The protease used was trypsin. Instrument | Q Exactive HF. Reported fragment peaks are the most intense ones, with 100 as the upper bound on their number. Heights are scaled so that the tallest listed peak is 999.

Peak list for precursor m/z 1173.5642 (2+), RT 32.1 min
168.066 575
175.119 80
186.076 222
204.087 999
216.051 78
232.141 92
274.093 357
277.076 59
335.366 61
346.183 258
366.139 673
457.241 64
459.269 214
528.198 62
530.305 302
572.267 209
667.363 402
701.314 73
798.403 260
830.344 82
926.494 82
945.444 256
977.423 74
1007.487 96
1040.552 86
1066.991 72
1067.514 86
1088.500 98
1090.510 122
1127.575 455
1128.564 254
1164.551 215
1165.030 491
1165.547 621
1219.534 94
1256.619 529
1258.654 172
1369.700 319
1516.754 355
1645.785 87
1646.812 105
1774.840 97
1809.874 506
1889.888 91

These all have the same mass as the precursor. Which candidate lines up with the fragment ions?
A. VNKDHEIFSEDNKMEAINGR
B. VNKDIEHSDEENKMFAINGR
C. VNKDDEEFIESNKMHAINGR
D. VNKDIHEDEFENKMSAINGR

Candidate C. Matched b and y ions stand at 9 for A, 9 for B, 24 for C and 9 for D.

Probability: 99%
Interpreted peaks:
- y1, 175.119
- y2, 232.141
- y3, 346.183
- b4, 457.241
- y4, 459.269
- y5, 530.305
- b5, 572.267
- y6, 667.363
- b6, 701.314
- y7, 798.403
- b7, 830.344
- y8, 926.494
- y16(2+), 945.444
- b8, 977.423
- y9, 1040.552
- y18(2+), 1066.991
- b9, 1090.510
- y10, 1127.575
- precursor-18(2+), 1164.551
- precursor-17(2+), 1165.030
- b10, 1219.534
- y11, 1256.619
- y12, 1369.700
- y13, 1516.754
- y15, 1774.840
- y16, 1889.888